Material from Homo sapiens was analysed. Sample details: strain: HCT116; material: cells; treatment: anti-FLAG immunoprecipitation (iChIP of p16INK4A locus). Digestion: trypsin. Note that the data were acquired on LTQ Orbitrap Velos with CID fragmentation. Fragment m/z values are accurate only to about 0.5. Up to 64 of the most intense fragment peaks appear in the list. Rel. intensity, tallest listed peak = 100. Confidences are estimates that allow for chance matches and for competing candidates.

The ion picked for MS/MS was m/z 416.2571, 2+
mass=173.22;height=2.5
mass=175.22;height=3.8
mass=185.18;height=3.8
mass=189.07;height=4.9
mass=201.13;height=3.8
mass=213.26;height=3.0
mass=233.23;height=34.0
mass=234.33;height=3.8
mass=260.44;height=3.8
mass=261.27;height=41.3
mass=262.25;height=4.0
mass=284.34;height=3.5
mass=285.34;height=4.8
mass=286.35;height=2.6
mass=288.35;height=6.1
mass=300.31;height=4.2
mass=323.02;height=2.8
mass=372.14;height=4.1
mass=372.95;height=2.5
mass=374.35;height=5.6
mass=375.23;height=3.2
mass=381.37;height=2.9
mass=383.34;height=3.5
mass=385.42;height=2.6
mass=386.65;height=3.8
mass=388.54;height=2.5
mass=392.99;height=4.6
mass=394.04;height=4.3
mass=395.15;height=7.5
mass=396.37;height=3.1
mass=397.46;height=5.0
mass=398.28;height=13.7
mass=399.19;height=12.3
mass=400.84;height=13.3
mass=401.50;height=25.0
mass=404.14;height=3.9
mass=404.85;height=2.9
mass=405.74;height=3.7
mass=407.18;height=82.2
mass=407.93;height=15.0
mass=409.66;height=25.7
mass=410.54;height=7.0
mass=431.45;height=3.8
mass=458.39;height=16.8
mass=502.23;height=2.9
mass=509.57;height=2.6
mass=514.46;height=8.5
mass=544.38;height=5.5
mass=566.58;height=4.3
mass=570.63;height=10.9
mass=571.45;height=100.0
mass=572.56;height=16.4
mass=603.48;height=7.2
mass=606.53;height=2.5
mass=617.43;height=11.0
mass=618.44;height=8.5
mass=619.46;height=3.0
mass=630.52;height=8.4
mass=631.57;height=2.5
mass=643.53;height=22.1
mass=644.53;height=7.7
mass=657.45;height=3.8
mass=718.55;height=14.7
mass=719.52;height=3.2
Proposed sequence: IFIGTFK[Label:13C(6)] [0.98]
PTMs: a heavy SILAC label on K7 | Calculated mass: 830.4998 Da | Mass error: -0.1 ppm | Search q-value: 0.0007 | Stretches of unproven order: F6-K7
Peak labels:
300.31 y2 +FK[Label:13C(6)]
401.50 y3 +T
458.39 y4 +G
571.45 y5 +I
718.55 y6 +F
261.27 b2 +IF
374.35 b3 +I
431.45 b4 +G
383.34 y3-H2O
514.46 b5-H2O
233.23 a2
407.18 prec-H2O++
572.56 y5 M+1
719.52 y6 M+1